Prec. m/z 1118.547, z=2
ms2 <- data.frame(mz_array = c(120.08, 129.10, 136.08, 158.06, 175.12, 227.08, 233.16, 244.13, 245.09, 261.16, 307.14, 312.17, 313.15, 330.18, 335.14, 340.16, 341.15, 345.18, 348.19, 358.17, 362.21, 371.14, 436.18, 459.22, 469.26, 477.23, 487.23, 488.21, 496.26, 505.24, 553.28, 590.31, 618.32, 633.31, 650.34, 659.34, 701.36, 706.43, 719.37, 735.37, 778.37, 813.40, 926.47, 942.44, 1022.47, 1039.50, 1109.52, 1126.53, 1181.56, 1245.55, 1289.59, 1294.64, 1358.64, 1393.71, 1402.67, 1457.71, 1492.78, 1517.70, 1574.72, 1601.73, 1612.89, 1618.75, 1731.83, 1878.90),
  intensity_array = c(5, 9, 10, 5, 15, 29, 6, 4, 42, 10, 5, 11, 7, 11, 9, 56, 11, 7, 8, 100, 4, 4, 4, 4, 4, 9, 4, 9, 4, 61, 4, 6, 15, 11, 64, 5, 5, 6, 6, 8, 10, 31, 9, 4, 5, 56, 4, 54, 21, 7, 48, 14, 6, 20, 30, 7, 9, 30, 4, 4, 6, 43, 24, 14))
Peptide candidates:
1) [Carbamyl]-NSLFLTDLYSPEYPGPSHR (confidence 90%)
Calculated mass: 2235.0596 Da; Matched intensity: 80%; Bond coverage: 16 of 18; Protein match: Septin-7 (SEPTIN7, Q16181); Position in protein: 68-86; Taxon: Homo sapiens; Order taken from the database: P16-H18
Identified fragments:
175.12 → y1
496.26 → y4
553.28 → y5
650.34 → y6
813.40 → y7
942.44 → y8
1039.50 → y9
1126.53 → y10
1289.59 → y11
1402.67 → y12
1517.70 → y13
1618.75 → y14
1731.83 → y15
1878.90 → y16
158.06 → b1
245.09 → b2
358.17 → b3
505.24 → b4
618.32 → b5
719.37 → b6
633.31 → y6-NH3
1022.47 → y9-NH3
1601.73 → y14-NH3
227.08 → b2-H2O
340.16 → b3-H2O
341.15 → b3-NH3
487.23 → b4-H2O
488.21 → b4-NH3
701.36 → b6-H2O
330.18 → a3
233.16 → internal LF-CO
261.16 → internal LF
348.19 → internal SLF
362.21 → internal FLT
477.23 → internal FLTD
120.08 → imm(F)
136.08 → imm(Y)

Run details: Sample source (organism): Homo sapiens. The sample: clinical group: histologically normal; time: adult; material: natural killer cells; extract: basic reversed-phase peptide fractionation; method: basic reversed-phase fractionation, LTQ Orbitrap Elite; fraction: 21. MS/MS fragmentation: HCD.